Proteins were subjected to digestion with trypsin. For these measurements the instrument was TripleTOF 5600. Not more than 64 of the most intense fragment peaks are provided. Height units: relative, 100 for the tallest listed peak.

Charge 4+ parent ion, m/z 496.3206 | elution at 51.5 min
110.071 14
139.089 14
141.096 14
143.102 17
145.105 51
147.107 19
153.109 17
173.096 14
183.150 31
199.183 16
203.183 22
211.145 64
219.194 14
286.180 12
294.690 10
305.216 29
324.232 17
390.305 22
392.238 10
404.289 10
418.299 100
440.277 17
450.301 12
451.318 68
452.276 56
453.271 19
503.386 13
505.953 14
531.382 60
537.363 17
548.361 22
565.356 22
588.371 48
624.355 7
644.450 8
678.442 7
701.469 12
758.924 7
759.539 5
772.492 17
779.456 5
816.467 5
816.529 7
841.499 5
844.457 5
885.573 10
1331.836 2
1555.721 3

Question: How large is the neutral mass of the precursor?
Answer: Subtract 1.00728 from the m/z and multiply the result by 4: 1981.253 Da.

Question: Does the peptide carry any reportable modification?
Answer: Yes, list an iTRAQ 8-plex tag on the N-terminus and an iTRAQ 8-plex tag on K13.

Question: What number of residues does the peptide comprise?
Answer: 13 residues long.

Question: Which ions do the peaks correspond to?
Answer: y(1) +K[iTRAQ8plex] = 451.318 | y(2) +H = 588.371 | y(2)++ = 294.690 | y(3) +I = 701.469 | y(4) +A = 772.492 | y(5) +I = 885.573 | y(7)++ +PL = 548.361 | b(1) +[iTRAQ8plex]-L = 418.299 | b(2) +L = 531.382 | b(5) +LDG = 816.529 | y(2)-NH3++ = 286.180 | a(1) = 390.305 | a(2) = 503.386 | internal-PL-CO = 183.150 | internal-PL = 211.145 | H immonium = 110.071

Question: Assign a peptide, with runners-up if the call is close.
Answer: [iTRAQ8plex]-LLLDGAPLIAIHK[iTRAQ8plex] (prob. 99%)

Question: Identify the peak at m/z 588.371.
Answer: That peak, m/z 588.371, is y(2): the last 2 residues (HK), charge 1+.

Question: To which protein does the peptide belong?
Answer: Haloacid dehalogenase-like hydrolase domain-containing protein 2 (HDHD2, Q9H0R4), residues 133 to 145.